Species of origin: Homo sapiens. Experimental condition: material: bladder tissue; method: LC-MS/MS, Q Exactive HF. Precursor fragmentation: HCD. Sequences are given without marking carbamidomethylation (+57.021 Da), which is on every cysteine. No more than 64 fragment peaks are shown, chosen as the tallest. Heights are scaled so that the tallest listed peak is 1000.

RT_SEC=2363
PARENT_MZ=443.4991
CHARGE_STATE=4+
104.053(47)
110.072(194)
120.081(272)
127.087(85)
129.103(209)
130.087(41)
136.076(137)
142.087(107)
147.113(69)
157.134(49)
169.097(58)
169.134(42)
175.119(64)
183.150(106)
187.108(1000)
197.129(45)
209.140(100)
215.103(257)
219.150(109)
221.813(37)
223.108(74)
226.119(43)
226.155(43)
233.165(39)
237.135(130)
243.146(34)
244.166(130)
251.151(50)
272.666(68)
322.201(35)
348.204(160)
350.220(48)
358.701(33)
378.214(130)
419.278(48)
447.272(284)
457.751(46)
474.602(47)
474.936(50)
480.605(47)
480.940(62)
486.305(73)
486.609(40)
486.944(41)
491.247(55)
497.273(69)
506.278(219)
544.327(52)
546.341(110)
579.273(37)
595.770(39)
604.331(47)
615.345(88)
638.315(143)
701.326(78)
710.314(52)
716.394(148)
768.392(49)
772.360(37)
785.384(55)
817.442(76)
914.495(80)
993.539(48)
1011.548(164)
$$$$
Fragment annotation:
110.072	immonium H
129.103	y1-18
130.087	y1-17
147.113	y1
169.134	VP-28 internal
187.108	a2
197.129	VP internal
209.140	HV-28 internal
215.103	b2
226.155	y2-18
237.135	HV internal
243.146	NK internal
244.166	y2
251.151	IH internal
348.204	PIH internal
350.220	IHV internal
358.701	y6^2
447.272	VPIH internal
457.751	y8^2
486.305	y4
486.609	y13^3
486.944	y13^3+i
497.273	y9-18^2
506.278	y9^2
544.327	PIHVP internal
615.345	y5
716.394	y6
817.442	y7
914.495	y8
993.539	y9-18
1011.548	y9
Candidate sequences:
1. N(deam)VVPIHVPPTTENKPK (confident)
Modifications: deamidation on N1; Formula: C80H131N21O24; Theoretical neutral mass: 1769.9676 Da; Share of listed intensity explained: 62%; Bond coverage: 10 of 15; Protein: Ras-related protein Rab-11A (RAB11A, P62491); Position in protein: 194-209; Neutral mass: 1769.967 Da; Order not fixed by the main ion series: N1-V2, P4-V7, N13-K14